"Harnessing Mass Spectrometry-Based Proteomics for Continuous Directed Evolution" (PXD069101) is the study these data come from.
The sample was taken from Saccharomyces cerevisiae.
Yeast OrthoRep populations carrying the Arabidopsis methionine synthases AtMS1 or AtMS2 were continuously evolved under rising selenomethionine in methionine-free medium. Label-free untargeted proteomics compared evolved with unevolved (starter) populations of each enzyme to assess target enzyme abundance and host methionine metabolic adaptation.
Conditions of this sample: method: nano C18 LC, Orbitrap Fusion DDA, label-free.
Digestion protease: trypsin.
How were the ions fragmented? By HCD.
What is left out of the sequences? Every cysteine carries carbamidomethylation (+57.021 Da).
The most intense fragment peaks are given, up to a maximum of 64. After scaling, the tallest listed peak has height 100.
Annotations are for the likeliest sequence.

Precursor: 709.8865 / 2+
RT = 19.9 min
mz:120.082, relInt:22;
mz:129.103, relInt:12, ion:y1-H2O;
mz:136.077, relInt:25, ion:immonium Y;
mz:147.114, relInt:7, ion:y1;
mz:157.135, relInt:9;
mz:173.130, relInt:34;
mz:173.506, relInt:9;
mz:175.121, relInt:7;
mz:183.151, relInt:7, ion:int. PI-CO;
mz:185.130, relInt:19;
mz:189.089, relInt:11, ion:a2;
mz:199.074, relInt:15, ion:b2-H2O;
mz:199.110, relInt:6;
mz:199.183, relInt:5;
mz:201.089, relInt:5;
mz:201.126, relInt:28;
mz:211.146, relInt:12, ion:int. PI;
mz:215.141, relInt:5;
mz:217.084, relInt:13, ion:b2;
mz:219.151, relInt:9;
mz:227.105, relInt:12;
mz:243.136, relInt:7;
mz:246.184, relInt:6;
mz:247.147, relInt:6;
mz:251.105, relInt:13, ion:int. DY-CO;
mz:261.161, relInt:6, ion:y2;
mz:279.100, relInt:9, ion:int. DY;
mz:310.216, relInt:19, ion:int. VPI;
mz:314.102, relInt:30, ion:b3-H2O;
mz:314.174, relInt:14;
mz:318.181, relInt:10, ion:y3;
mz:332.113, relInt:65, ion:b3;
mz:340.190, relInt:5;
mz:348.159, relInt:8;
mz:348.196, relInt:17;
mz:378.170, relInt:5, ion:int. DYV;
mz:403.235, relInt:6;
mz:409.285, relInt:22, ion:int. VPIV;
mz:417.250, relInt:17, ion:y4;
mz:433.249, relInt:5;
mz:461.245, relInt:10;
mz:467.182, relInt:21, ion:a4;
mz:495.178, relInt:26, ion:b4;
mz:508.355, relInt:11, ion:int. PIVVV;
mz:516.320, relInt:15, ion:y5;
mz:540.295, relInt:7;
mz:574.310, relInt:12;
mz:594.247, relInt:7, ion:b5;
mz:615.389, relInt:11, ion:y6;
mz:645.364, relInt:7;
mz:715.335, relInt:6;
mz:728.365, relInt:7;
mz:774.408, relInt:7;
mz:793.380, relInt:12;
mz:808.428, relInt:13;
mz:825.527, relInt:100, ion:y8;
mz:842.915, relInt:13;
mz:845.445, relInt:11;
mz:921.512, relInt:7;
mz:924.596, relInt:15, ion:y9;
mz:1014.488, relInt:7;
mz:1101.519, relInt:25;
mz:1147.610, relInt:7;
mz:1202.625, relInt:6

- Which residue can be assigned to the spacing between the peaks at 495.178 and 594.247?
  Gap 99.069: valine (V), residue mass 99.068.

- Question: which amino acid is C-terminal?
  K, that is, lysine.

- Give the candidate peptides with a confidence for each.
  1. DTDYVPIVVVGNK (confidence 99%)

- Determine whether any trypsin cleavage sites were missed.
  Missed sites: 0.

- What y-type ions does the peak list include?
  y1, y2, y3, y4, y5, y6, y8 and y9.

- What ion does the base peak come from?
  For m/z 825.527, the assignment is y8: the last 8 residues (PIVVVGNK), charge 1+.